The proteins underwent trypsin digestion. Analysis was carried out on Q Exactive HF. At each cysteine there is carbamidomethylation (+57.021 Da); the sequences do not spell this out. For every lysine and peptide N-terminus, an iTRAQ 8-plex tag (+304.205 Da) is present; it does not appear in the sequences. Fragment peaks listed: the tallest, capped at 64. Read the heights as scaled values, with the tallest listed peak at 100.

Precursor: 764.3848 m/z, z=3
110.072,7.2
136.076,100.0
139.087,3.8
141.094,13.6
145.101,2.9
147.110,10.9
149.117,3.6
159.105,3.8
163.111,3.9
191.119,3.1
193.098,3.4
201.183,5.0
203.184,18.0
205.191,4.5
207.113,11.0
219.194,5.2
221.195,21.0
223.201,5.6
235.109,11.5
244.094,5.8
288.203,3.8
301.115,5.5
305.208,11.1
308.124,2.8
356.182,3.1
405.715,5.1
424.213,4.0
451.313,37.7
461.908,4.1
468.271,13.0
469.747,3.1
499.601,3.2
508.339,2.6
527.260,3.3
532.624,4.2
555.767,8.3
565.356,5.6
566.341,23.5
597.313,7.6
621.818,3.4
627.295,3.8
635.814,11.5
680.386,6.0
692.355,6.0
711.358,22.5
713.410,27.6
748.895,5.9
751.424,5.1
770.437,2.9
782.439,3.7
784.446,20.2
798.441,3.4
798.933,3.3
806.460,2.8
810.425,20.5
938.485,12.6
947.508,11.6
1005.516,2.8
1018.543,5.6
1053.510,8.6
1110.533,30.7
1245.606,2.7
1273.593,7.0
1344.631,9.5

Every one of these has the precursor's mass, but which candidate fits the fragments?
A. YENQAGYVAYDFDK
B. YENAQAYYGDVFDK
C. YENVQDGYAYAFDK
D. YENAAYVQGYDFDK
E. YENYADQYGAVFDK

Choose C, YENVQDGYAYAFDK.

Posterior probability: 0.99
Fragment annotation:
immonium Y: 136.076
internal YA-CO: 207.113
internal YA: 235.109
internal EN: 244.094
internal QDG: 301.115
y_1: 451.313
b_1: 468.271
y_2: 566.341
b_2: 597.313
b_3: 711.358
y_3: 713.410
y_4: 784.446
b_4: 810.425
b_5: 938.485
y_5: 947.508
y_6: 1018.543
b_6: 1053.510
b_7: 1110.533
a_8: 1245.606
b_8: 1273.593
b_9: 1344.631